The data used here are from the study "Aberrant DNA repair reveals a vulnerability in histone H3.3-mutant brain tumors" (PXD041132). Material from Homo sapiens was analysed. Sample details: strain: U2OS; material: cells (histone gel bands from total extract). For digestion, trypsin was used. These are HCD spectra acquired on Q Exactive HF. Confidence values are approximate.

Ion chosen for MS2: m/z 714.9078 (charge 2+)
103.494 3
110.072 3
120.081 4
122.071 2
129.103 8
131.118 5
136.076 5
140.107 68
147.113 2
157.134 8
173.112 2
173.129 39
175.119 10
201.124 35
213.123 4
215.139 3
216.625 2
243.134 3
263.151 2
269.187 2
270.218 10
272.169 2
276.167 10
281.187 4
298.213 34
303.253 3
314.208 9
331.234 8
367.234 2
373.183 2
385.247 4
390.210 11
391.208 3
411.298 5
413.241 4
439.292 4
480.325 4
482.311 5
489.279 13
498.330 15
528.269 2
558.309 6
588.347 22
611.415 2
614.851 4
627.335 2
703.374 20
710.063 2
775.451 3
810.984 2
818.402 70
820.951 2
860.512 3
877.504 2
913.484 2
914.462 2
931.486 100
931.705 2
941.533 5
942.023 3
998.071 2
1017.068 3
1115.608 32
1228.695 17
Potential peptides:
* SILK(+56.03)IDDVVNTR (prob. 90%)
Calculated monoisotopic mass: 1427.7984 Da; Mass error: +1.9 ppm; Matched intensity: 71%; From protein: T-complex protein 1 subunit delta (CCT4, P50991); Residues the ladder does not order: S1-I2
Peak labels: 175.12 = y1 | 276.17 = y2 | 390.21 = y3 | 489.28 = y4 | 588.35 = y5 | 703.37 = y6 | 818.40 = y7 | 931.49 = y8 | 1115.61 = y9 | 558.31 = y9²⁺ | 1228.70 = y10 | 614.85 = y10²⁺ | 201.12 = b2 | 314.21 = b3 | 498.33 = b4 | 611.42 = b5 | 373.18 = y3-NH3 | 913.48 = y8-H2O | 914.46 = y8-NH3 | 173.13 = a2 | 270.22 = LK(+56.03)-CO internal | 298.21 = LK(+56.03) internal | 411.30 = ILK(+56.03) internal | 413.24 = K(+56.03)ID internal | 528.27 = K(+56.03)IDD internal